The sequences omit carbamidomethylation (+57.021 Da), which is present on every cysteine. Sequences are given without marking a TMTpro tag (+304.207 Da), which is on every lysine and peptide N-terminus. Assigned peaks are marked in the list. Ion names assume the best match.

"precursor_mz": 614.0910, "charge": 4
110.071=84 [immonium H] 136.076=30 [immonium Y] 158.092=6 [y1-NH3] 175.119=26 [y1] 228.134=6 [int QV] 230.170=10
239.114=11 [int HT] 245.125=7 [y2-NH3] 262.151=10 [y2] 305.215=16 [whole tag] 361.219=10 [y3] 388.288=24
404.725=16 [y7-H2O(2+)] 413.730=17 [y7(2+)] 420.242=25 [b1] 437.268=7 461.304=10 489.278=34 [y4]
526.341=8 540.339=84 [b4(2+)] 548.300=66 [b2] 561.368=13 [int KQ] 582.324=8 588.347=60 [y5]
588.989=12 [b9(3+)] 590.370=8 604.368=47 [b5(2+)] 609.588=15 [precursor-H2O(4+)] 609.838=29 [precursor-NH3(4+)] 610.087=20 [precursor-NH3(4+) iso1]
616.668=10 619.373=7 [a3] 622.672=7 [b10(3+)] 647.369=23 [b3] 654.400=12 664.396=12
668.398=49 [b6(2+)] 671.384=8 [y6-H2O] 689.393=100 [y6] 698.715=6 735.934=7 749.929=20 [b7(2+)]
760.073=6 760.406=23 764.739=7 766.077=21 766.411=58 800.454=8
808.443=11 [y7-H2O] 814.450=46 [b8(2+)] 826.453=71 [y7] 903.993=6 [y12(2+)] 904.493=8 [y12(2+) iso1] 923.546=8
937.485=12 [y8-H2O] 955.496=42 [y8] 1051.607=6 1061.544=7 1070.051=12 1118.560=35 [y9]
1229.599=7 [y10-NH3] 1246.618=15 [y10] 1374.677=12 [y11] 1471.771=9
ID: DQVKQQYEHTVQVSR, 0.99
Mods: only the fixed ones | Theoretical neutral mass: 2452.3320 Da | Error: +1.2 ppm | Stretches of unproven order: none

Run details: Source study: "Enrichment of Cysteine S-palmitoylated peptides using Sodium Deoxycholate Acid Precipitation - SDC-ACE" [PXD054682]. The study's record names Acyrthosiphon pisum and Mus musculus. Conditions of this sample: material: tissue membrane protein fraction (pooled TMT mix of six tissues); tmt channels: kidney, heart, brain, liver, brown adipose tissue, white adipose tissue (2 replicates each), tissue mixture; extract: SDC-ACE enriched de-palmitoylated peptides; method: TMTpro labelling, high pH RP fractionation, Orbitrap Exploris 480, HCD; fraction: high pH fraction 04. Digest: trypsin. The fragments were produced by HCD.